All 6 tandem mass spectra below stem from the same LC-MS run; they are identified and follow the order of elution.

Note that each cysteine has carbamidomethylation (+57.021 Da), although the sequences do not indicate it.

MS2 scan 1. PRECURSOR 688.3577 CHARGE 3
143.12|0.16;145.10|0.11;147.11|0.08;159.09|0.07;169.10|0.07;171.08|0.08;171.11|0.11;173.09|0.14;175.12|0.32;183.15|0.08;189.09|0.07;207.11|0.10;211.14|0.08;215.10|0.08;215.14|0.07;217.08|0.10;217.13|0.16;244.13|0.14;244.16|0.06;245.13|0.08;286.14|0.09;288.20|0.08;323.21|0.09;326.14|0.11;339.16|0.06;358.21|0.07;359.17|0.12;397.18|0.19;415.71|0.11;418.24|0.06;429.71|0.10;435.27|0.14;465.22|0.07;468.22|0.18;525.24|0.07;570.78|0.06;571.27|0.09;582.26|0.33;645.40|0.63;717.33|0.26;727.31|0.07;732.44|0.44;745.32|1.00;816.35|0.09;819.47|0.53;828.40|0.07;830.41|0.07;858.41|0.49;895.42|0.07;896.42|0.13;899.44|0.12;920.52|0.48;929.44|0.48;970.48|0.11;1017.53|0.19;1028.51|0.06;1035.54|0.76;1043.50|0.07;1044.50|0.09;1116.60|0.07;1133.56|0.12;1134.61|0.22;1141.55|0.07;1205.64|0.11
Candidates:
#1 STHAAGGYIAVDTSSPIFLR: 99%
Modifications: none
Precursor mass error: +1.4 ppm
Share of listed intensity explained: 78%
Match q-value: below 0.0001
Source protein: GLNA, glutamine synthase (GLNA, B7G6Q6)
Species: Phaeodactylum tricornutum
Measured neutral mass: 2062.051 Da
Identified fragments:
143.12|0.16 = internal AV-28;145.10|0.11 = ?;147.11|0.08 = ?;159.09|0.07 = ?;169.10|0.07 = ?;171.08|0.08 = b_2-18;171.11|0.11 = internal AV;173.09|0.14 = ?;175.12|0.32 = y_1;183.15|0.08 = internal PI-28;189.09|0.07 = b_2;207.11|0.10 = ?;211.14|0.08 = internal PI;215.10|0.08 = internal VD;215.14|0.07 = ?;217.08|0.10 = internal DT;217.13|0.16 = ?;244.13|0.14 = ?;244.16|0.06 = ?;245.13|0.08 = ?;286.14|0.09 = internal AVD;288.20|0.08 = y_2;323.21|0.09 = y_5^2+;326.14|0.11 = b_3;339.16|0.06 = ?;358.21|0.07 = y_6-17^2+;359.17|0.12 = ?;397.18|0.19 = b_4;415.71|0.11 = ?;418.24|0.06 = y_3-17;429.71|0.10 = b_9^2+;435.27|0.14 = y_3;465.22|0.07 = b_10^2+;468.22|0.18 = b_5;525.24|0.07 = b_6;570.78|0.06 = ?;571.27|0.09 = ?;582.26|0.33 = b_7;645.40|0.63 = y_5;717.33|0.26 = a_8;727.31|0.07 = b_8-18;732.44|0.44 = y_6;745.32|1.00 = b_8;816.35|0.09 = ?;819.47|0.53 = y_7;828.40|0.07 = ?;830.41|0.07 = a_9;858.41|0.49 = b_9;895.42|0.07 = ?;896.42|0.13 = ?;899.44|0.12 = ?;920.52|0.48 = y_8;929.44|0.48 = b_10;970.48|0.11 = ?;1017.53|0.19 = y_9-18;1028.51|0.06 = b_11;1035.54|0.76 = y_9;1043.50|0.07 = ?;1044.50|0.09 = ?;1116.60|0.07 = y_10-18;1133.56|0.12 = ?;1134.61|0.22 = y_10;1141.55|0.07 = ?;1205.64|0.11 = y_11

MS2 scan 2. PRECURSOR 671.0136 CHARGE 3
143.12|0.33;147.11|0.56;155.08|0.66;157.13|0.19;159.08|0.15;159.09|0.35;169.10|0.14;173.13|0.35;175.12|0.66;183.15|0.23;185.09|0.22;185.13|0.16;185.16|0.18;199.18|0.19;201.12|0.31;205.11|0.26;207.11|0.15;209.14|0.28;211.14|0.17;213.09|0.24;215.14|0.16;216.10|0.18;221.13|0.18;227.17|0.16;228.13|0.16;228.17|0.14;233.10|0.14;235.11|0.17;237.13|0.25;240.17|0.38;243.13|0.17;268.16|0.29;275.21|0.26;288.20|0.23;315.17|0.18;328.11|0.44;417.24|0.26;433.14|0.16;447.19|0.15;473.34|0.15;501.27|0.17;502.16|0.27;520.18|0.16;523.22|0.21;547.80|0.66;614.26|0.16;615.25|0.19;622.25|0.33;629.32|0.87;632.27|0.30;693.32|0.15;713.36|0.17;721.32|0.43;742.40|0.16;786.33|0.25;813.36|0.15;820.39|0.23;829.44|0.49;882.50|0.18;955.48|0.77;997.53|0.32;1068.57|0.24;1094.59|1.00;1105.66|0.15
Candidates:
#1 QSSM[Oxidation]SIPGIPDDFFVVKK: 90%
Modifications: oxidation on M4
Precursor mass error: +2.9 ppm
Share of listed intensity explained: 31%
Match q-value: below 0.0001
Source protein: Mitochondrial carrier (PTTT1_LOCUS53234, A0A8J9X8P5)
Species: Phaeodactylum tricornutum
Measured neutral mass: 2010.019 Da
Identified fragments:
143.12|0.33 = ?;147.11|0.56 = y_1;155.08|0.66 = ?;157.13|0.19 = ?;159.08|0.15 = ?;159.09|0.35 = ?;169.10|0.14 = ?;173.13|0.35 = ?;175.12|0.66 = ?;183.15|0.23 = ?;185.09|0.22 = ?;185.13|0.16 = ?;185.16|0.18 = ?;199.18|0.19 = ?;201.12|0.31 = ?;205.11|0.26 = ?;207.11|0.15 = ?;209.14|0.28 = ?;211.14|0.17 = ?;213.09|0.24 = ?;215.14|0.16 = ?;216.10|0.18 = b_2;221.13|0.18 = ?;227.17|0.16 = ?;228.13|0.16 = ?;228.17|0.14 = ?;233.10|0.14 = ?;235.11|0.17 = ?;237.13|0.25 = ?;240.17|0.38 = ?;243.13|0.17 = ?;268.16|0.29 = internal IPG;275.21|0.26 = y_2;288.20|0.23 = ?;315.17|0.18 = ?;328.11|0.44 = internal PDD;417.24|0.26 = ?;433.14|0.16 = b_4-17;447.19|0.15 = ?;473.34|0.15 = y_4;501.27|0.17 = ?;502.16|0.27 = ?;520.18|0.16 = ?;523.22|0.21 = ?;547.80|0.66 = y_9^2+;614.26|0.16 = ?;615.25|0.19 = ?;622.25|0.33 = internal PDDFF;629.32|0.87 = ?;632.27|0.30 = b_6-18;693.32|0.15 = ?;713.36|0.17 = ?;721.32|0.43 = internal PDDFFV;742.40|0.16 = ?;786.33|0.25 = b_8-18;813.36|0.15 = ?;820.39|0.23 = ?;829.44|0.49 = ?;882.50|0.18 = y_7;955.48|0.77 = ?;997.53|0.32 = y_8;1068.57|0.24 = ?;1094.59|1.00 = y_9;1105.66|0.15 = ?

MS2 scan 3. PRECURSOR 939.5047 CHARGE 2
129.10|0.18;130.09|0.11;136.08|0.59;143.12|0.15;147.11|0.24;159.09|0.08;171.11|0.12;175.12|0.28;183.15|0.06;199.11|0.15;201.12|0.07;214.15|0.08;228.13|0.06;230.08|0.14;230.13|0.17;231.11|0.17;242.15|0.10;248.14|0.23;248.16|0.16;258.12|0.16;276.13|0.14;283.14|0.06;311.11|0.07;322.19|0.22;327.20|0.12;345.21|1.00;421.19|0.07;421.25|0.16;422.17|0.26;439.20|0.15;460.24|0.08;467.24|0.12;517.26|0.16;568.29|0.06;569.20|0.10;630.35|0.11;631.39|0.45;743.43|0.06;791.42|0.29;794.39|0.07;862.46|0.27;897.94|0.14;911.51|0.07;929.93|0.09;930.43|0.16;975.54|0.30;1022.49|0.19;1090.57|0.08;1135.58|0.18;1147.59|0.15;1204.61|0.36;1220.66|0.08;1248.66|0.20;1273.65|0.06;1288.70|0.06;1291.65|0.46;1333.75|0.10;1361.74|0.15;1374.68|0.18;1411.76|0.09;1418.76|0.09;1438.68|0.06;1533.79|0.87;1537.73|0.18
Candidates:
#1 YFRPTEVELLLGDPTK: 99%
Modifications: none
Precursor mass error: +0.7 ppm
Share of listed intensity explained: 47%
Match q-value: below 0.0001
Source protein: GDP-mannose 4,6-dehydratase (PTTT1_LOCUS26943, A0A8J9T515)
Species: Phaeodactylum tricornutum
Measured neutral mass: 1876.995 Da
Identified fragments:
129.10|0.18 = y_1-18;130.09|0.11 = y_1-17;136.08|0.59 = imm(Y);143.12|0.15 = internal LG-28;147.11|0.24 = y_1;159.09|0.08 = ?;171.11|0.12 = internal LG;175.12|0.28 = ?;183.15|0.06 = ?;199.11|0.15 = internal PT;201.12|0.07 = ?;214.15|0.08 = ?;228.13|0.06 = ?;230.08|0.14 = ?;230.13|0.17 = ?;231.11|0.17 = ?;242.15|0.10 = ?;248.14|0.23 = ?;248.16|0.16 = y_2;258.12|0.16 = ?;276.13|0.14 = ?;283.14|0.06 = a_2;311.11|0.07 = ?;322.19|0.22 = ?;327.20|0.12 = y_3-18;345.21|1.00 = y_3;421.19|0.07 = ?;421.25|0.16 = ?;422.17|0.26 = ?;439.20|0.15 = ?;460.24|0.08 = y_4;467.24|0.12 = b_3;517.26|0.16 = y_5;568.29|0.06 = b_9^2+;569.20|0.10 = ?;630.35|0.11 = y_6;631.39|0.45 = ?;743.43|0.06 = y_7;791.42|0.29 = ?;794.39|0.07 = b_6;862.46|0.27 = ?;897.94|0.14 = ?;911.51|0.07 = ?;929.93|0.09 = ?;930.43|0.16 = ?;975.54|0.30 = ?;1022.49|0.19 = b_8;1090.57|0.08 = ?;1135.58|0.18 = b_9;1147.59|0.15 = ?;1204.61|0.36 = ?;1220.66|0.08 = a_10;1248.66|0.20 = b_10;1273.65|0.06 = ?;1288.70|0.06 = ?;1291.65|0.46 = ?;1333.75|0.10 = a_11;1361.74|0.15 = b_11;1374.68|0.18 = ?;1411.76|0.09 = y_13;1418.76|0.09 = b_12;1438.68|0.06 = ?;1533.79|0.87 = b_13;1537.73|0.18 = ?
Likely also present: QFYM[Oxidation]SGGDLACPIVFR, charge 2, m/z 938.94; its peaks: y_1 175.12, b_2 276.13, y_2 322.19, y_3 421.25, b_3 439.20, y_5 631.39, y_6 791.42, y_7 862.46, y_8 975.54, y_9 1090.57, y_10 1147.59, y_11 1204.61, y_12 1291.65, y_13 1438.68

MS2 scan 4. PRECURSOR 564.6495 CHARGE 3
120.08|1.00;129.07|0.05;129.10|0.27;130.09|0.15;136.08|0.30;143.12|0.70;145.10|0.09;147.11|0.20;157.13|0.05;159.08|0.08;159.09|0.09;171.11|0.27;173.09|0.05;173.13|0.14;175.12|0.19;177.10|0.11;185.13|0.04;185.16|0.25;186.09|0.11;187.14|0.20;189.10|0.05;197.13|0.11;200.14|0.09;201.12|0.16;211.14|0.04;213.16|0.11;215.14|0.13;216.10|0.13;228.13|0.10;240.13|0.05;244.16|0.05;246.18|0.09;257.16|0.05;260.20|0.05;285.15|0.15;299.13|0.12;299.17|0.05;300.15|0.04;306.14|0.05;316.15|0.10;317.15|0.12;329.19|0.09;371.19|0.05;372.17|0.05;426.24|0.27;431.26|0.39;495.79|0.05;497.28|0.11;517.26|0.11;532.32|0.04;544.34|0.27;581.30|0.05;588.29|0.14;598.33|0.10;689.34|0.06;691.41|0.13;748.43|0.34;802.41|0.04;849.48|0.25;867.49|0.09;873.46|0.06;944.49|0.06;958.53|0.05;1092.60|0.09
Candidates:
#1 AVSQTIGSVTGFLGGAVK: 99%
Modifications: none
Precursor mass error: +0.8 ppm
Share of listed intensity explained: 65%
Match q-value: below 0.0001
Source protein: BSD domain-containing protein (PHATRDRAFT_46484, B7G1E0)
Species: Phaeodactylum tricornutum
Measured neutral mass: 1690.927 Da
Identified fragments:
120.08|1.00 = imm(F);129.07|0.05 = internal GA;129.10|0.27 = y_1-18;130.09|0.15 = y_1-17;136.08|0.30 = ?;143.12|0.70 = a_2;145.10|0.09 = ?;147.11|0.20 = y_1;157.13|0.05 = ?;159.08|0.08 = internal TG;159.09|0.09 = ?;171.11|0.27 = b_2;173.09|0.05 = ?;173.13|0.14 = internal VT-28;175.12|0.19 = ?;177.10|0.11 = ?;185.13|0.04 = ?;185.16|0.25 = ?;186.09|0.11 = internal GGA;187.14|0.20 = internal TI-28;189.10|0.05 = ?;197.13|0.11 = internal TI-18;200.14|0.09 = ?;201.12|0.16 = internal VT;211.14|0.04 = ?;213.16|0.11 = ?;215.14|0.13 = internal TI;216.10|0.13 = internal SQ;228.13|0.10 = internal LGG;240.13|0.05 = b_3-18;244.16|0.05 = ?;246.18|0.09 = y_2;257.16|0.05 = ?;260.20|0.05 = ?;285.15|0.15 = internal GGAV;299.13|0.12 = internal SQT-18;299.17|0.05 = internal LGGA;300.15|0.04 = ?;306.14|0.05 = internal TGF;316.15|0.10 = ?;317.15|0.12 = internal SQT;329.19|0.09 = ?;371.19|0.05 = ?;372.17|0.05 = ?;426.24|0.27 = ?;431.26|0.39 = y_5;495.79|0.05 = ?;497.28|0.11 = ?;517.26|0.11 = ?;532.32|0.04 = ?;544.34|0.27 = y_6;581.30|0.05 = ?;588.29|0.14 = ?;598.33|0.10 = ?;689.34|0.06 = ?;691.41|0.13 = y_7;748.43|0.34 = y_8;802.41|0.04 = ?;849.48|0.25 = y_9;867.49|0.09 = ?;873.46|0.06 = ?;944.49|0.06 = ?;958.53|0.05 = ?;1092.60|0.09 = y_12

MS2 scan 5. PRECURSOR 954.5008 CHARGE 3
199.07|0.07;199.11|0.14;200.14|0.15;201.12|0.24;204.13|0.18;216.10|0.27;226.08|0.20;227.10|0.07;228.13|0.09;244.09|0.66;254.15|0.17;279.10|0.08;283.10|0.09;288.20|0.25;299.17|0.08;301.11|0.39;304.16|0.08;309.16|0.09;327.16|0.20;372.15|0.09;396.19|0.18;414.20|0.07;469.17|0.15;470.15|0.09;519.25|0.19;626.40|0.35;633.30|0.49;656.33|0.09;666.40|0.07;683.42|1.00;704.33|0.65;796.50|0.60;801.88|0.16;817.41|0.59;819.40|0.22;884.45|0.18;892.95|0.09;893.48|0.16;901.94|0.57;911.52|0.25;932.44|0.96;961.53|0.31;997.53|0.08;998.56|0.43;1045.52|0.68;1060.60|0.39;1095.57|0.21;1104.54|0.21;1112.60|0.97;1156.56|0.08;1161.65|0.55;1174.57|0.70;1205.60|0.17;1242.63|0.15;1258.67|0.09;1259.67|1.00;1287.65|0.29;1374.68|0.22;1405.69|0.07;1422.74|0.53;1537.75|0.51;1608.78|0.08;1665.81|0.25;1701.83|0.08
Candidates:
#1 KIAVAYDSLVTPTQSLEIDLANTNER: 99%
Modifications: none
Precursor mass error: -0.4 ppm
Share of listed intensity explained: 36%
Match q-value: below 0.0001
Source protein: Prolyl endopeptidase (PHATRDRAFT_24161, B7GEE0)
Species: Phaeodactylum tricornutum
Measured neutral mass: 2860.481 Da
Identified fragments:
199.07|0.07 = ?;199.11|0.14 = ?;200.14|0.15 = ?;201.12|0.24 = ?;204.13|0.18 = ?;216.10|0.27 = ?;226.08|0.20 = ?;227.10|0.07 = ?;228.13|0.09 = ?;244.09|0.66 = ?;254.15|0.17 = ?;279.10|0.08 = ?;283.10|0.09 = ?;288.20|0.25 = ?;299.17|0.08 = internal LAN;301.11|0.39 = ?;304.16|0.08 = y_2;309.16|0.09 = internal PTQ-18;327.16|0.20 = internal PTQ;372.15|0.09 = ?;396.19|0.18 = ?;414.20|0.07 = internal PTQS;469.17|0.15 = ?;470.15|0.09 = ?;519.25|0.19 = y_4;626.40|0.35 = ?;633.30|0.49 = y_5;656.33|0.09 = internal PTQSLE;666.40|0.07 = ?;683.42|1.00 = ?;704.33|0.65 = y_6;796.50|0.60 = ?;801.88|0.16 = ?;817.41|0.59 = y_7;819.40|0.22 = ?;884.45|0.18 = ?;892.95|0.09 = ?;893.48|0.16 = ?;901.94|0.57 = ?;911.52|0.25 = ?;932.44|0.96 = y_8;961.53|0.31 = b_9;997.53|0.08 = ?;998.56|0.43 = ?;1045.52|0.68 = y_9;1060.60|0.39 = b_10;1095.57|0.21 = ?;1104.54|0.21 = ?;1112.60|0.97 = ?;1156.56|0.08 = y_10-18;1161.65|0.55 = b_11;1174.57|0.70 = y_10;1205.60|0.17 = ?;1242.63|0.15 = ?;1258.67|0.09 = ?;1259.67|1.00 = ?;1287.65|0.29 = y_11;1374.68|0.22 = y_12;1405.69|0.07 = ?;1422.74|0.53 = ?;1537.75|0.51 = ?;1608.78|0.08 = ?;1665.81|0.25 = ?;1701.83|0.08 = ?

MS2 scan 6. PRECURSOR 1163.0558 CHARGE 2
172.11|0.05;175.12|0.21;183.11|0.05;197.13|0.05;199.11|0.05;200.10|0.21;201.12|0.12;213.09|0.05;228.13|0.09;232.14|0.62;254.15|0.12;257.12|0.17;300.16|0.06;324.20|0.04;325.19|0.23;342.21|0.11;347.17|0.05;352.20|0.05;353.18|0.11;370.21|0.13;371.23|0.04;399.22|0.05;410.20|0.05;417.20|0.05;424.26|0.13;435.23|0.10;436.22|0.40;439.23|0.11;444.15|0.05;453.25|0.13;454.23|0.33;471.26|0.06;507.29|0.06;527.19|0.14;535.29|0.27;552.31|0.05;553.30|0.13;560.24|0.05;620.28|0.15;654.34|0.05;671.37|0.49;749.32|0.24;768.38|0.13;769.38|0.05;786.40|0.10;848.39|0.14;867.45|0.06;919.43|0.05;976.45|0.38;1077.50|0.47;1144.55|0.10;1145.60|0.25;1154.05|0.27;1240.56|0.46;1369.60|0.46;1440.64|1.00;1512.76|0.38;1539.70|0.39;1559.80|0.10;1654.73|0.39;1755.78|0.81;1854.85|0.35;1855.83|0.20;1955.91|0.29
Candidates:
#1 QAGLTVTDVAEYTGAVECLDGR: 99%
Modifications: only the fixed ones
Precursor mass error: +0.7 ppm
Share of listed intensity explained: 76%
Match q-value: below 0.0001
Source protein: MGS-like domain-containing protein (PHATRDRAFT_23429, B7GBN9)
Species: Phaeodactylum tricornutum
Measured neutral mass: 2324.097 Da
Identified fragments:
172.11|0.05 = a_2;175.12|0.21 = y_1;183.11|0.05 = internal TV-18;197.13|0.05 = ?;199.11|0.05 = ?;200.10|0.21 = b_2;201.12|0.12 = internal TV;213.09|0.05 = ?;228.13|0.09 = internal GAV;232.14|0.62 = y_2;254.15|0.12 = ?;257.12|0.17 = b_3;300.16|0.06 = internal VAE;324.20|0.04 = ?;325.19|0.23 = ?;342.21|0.11 = a_4;347.17|0.05 = y_3;352.20|0.05 = b_4-18;353.18|0.11 = b_4-17;370.21|0.13 = b_4;371.23|0.04 = internal GLTV;399.22|0.05 = ?;410.20|0.05 = ?;417.20|0.05 = internal TVTD;424.26|0.13 = ?;435.23|0.10 = ?;436.22|0.40 = ?;439.23|0.11 = ?;444.15|0.05 = ?;453.25|0.13 = b_5-18;454.23|0.33 = b_5-17;471.26|0.06 = b_5;507.29|0.06 = ?;527.19|0.14 = ?;535.29|0.27 = ?;552.31|0.05 = b_6-18;553.30|0.13 = b_6-17;560.24|0.05 = ?;620.28|0.15 = y_5;654.34|0.05 = b_7-17;671.37|0.49 = b_7;749.32|0.24 = y_6;768.38|0.13 = b_8-18;769.38|0.05 = b_8-17;786.40|0.10 = b_8;848.39|0.14 = y_7;867.45|0.06 = b_9-18;919.43|0.05 = y_8;976.45|0.38 = y_9;1077.50|0.47 = y_10;1144.55|0.10 = ?;1145.60|0.25 = ?;1154.05|0.27 = p-18^2+;1240.56|0.46 = y_11;1369.60|0.46 = y_12;1440.64|1.00 = y_13;1512.76|0.38 = ?;1539.70|0.39 = y_14;1559.80|0.10 = ?;1654.73|0.39 = y_15;1755.78|0.81 = y_16;1854.85|0.35 = y_17;1855.83|0.20 = ?;1955.91|0.29 = y_18

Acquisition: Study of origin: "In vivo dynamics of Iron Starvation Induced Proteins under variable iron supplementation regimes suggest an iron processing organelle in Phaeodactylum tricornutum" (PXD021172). Organism: Phaeodactylum tricornutum. The sample: material: cells. Proteins were digested with trypsin. The instrument used was Q Exactive Plus.